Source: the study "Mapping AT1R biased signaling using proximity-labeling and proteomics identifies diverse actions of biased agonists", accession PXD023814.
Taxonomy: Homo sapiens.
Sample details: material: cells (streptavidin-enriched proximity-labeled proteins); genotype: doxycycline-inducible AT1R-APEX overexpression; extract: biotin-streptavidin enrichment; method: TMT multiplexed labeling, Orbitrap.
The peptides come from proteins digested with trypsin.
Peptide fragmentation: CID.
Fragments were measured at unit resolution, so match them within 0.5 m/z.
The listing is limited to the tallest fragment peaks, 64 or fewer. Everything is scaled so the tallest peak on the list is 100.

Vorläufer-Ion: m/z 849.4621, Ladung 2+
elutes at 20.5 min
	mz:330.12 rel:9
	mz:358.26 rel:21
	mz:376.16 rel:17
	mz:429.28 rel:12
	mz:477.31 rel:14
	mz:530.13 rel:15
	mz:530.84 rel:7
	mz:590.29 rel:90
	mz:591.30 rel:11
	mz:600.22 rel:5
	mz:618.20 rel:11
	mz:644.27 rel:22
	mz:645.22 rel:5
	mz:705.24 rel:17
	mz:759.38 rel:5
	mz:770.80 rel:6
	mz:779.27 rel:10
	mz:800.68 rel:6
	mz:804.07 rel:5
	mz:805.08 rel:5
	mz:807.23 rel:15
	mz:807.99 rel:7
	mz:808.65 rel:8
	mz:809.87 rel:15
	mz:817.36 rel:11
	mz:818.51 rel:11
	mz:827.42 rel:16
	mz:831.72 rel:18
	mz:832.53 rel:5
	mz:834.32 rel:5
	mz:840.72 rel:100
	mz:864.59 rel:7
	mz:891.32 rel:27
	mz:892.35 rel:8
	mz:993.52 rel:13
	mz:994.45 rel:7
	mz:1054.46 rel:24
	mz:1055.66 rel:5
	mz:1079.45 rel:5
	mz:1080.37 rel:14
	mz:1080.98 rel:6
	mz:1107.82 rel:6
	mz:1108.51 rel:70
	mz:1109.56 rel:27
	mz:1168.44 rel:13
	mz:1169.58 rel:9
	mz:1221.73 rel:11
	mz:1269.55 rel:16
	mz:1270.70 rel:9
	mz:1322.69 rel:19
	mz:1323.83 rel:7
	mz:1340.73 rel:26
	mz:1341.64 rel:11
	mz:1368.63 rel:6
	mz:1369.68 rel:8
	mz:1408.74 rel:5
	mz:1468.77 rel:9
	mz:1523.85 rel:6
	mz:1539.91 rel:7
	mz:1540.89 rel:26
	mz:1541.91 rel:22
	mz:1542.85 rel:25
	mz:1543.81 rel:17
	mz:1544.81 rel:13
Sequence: [TMT6plex]-QATNYGEDLTK[TMT6plex], probability 99%
Mods: a TMT 6/10/11-plex tag on the N-terminus and a TMT 6/10/11-plex tag on K11
Chemical formula: C68[13C]8H122N16[15N]2O25
Calculated mass: 1696.9038 Da
Mass error: +3.5 ppm
Share of listed intensity explained: 69%
Bond coverage: 10 of 10
Order not shown by the fragments: none
Fragment matches:
	mz:330.12 rel:9 annotation:a1
	mz:358.26 rel:21 annotation:b1 or y1-H2O
	mz:376.16 rel:17 annotation:y1
	mz:429.28 rel:12 annotation:b2
	mz:477.31 rel:14 annotation:y2
	mz:530.13 rel:15 annotation:b3
	mz:530.84 rel:7 annotation:none
	mz:590.29 rel:90 annotation:y3
	mz:591.30 rel:11 annotation:y3 isotope
	mz:600.22 rel:5 annotation:none
	mz:618.20 rel:11 annotation:none
	mz:644.27 rel:22 annotation:b4
	mz:645.22 rel:5 annotation:b4 isotope
	mz:705.24 rel:17 annotation:y4
	mz:759.38 rel:5 annotation:none
	mz:770.80 rel:6 annotation:none
	mz:779.27 rel:10 annotation:none
	mz:800.68 rel:6 annotation:none
	mz:804.07 rel:5 annotation:none
	mz:805.08 rel:5 annotation:none
	mz:807.23 rel:15 annotation:b5
	mz:807.99 rel:7 annotation:none
	mz:808.65 rel:8 annotation:none
	mz:809.87 rel:15 annotation:none
	mz:817.36 rel:11 annotation:y5-NH3
	mz:818.51 rel:11 annotation:none
	mz:827.42 rel:16 annotation:none
	mz:831.72 rel:18 annotation:none
	mz:832.53 rel:5 annotation:none
	mz:834.32 rel:5 annotation:y5
	mz:840.72 rel:100 annotation:prec-H2O(2+)
	mz:864.59 rel:7 annotation:b6
	mz:891.32 rel:27 annotation:y6
	mz:892.35 rel:8 annotation:y6 isotope
	mz:993.52 rel:13 annotation:b7
	mz:994.45 rel:7 annotation:b7 isotope
	mz:1054.46 rel:24 annotation:y7
	mz:1055.66 rel:5 annotation:none
	mz:1079.45 rel:5 annotation:none
	mz:1080.37 rel:14 annotation:a8
	mz:1080.98 rel:6 annotation:none
	mz:1107.82 rel:6 annotation:none
	mz:1108.51 rel:70 annotation:b8
	mz:1109.56 rel:27 annotation:b8 isotope
	mz:1168.44 rel:13 annotation:y8
	mz:1169.58 rel:9 annotation:y8 isotope
	mz:1221.73 rel:11 annotation:b9
	mz:1269.55 rel:16 annotation:y9
	mz:1270.70 rel:9 annotation:y9 isotope
	mz:1322.69 rel:19 annotation:b10
	mz:1323.83 rel:7 annotation:b10 isotope
	mz:1340.73 rel:26 annotation:y10
	mz:1341.64 rel:11 annotation:y10 isotope
	mz:1368.63 rel:6 annotation:none
	mz:1369.68 rel:8 annotation:none
	mz:1408.74 rel:5 annotation:none
	mz:1468.77 rel:9 annotation:none
	mz:1523.85 rel:6 annotation:none
	mz:1539.91 rel:7 annotation:none
	mz:1540.89 rel:26 annotation:none
	mz:1541.91 rel:22 annotation:none
	mz:1542.85 rel:25 annotation:none
	mz:1543.81 rel:17 annotation:none
	mz:1544.81 rel:13 annotation:none